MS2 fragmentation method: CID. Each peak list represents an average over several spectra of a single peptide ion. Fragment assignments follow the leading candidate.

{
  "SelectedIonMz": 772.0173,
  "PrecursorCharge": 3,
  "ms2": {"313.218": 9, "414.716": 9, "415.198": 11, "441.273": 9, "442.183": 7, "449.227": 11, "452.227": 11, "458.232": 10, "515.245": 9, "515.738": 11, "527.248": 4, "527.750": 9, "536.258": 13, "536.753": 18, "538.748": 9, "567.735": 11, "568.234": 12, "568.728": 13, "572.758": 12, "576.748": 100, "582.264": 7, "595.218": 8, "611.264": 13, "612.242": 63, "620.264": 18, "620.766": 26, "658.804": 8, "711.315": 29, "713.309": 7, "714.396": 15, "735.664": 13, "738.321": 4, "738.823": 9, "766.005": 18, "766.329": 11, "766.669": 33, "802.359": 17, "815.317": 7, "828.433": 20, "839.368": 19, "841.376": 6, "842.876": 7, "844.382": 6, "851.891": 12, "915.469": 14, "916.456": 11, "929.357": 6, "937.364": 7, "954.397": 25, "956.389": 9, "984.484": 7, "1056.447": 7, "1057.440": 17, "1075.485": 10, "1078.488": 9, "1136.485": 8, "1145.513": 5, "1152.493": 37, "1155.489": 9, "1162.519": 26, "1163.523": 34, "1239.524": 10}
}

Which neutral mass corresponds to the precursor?
Neutral mass = 3 × (m/z − 1.00728) = 2313.030 Da.

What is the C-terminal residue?
That is arginine (R).

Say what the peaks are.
[(452.23, "y3+ +NYR"), (612.24, "y4+ +C[Carbamidomethyl]"), (711.32, "y5+ +V"), (839.37, "y6+ +Q"), (954.40, "y7+ +D"), (1152.49, "y9+ +PT"), (576.75, "y9++"), (1239.52, "y10+ +S"), (620.26, "y10++"), (937.36, "y15++"), (313.22, "b3+ +KAL"), (441.27, "b4+ +Q"), (714.40, "b6+ +C[Carbamidomethyl]L"), (828.43, "b7+ +N"), (414.72, "b7++"), (915.47, "b8+ +S"), (458.23, "b8++"), (1075.49, "b9+ +C[Carbamidomethyl]"), (1162.52, "b10+ +S"), (738.32, "b13++ +PTD"), (802.36, "b14++ +Q"), (851.89, "b15++ +V"), (595.22, "y4-NH3+"), (567.74, "y9-H2O++"), (568.23, "y9-NH3++"), (611.26, "y10-H2O++"), (449.23, "b8-H2O++"), (572.76, "b10-H2O++"), (842.88, "b15-H2O++"), (766.01, "precursor-H2O+++"), (766.33, "precursor-NH3+++"), (442.18, "internal-PTDQ"), (568.73, "y9-NH3++ iso1"), (620.77, "y10++ iso1"), (1163.52, "b10+ iso1")]

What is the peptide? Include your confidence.
KALQC[Carbamidomethyl]LNSC[Carbamidomethyl]SPTDQVC[Carbamidomethyl]NYR (0.99)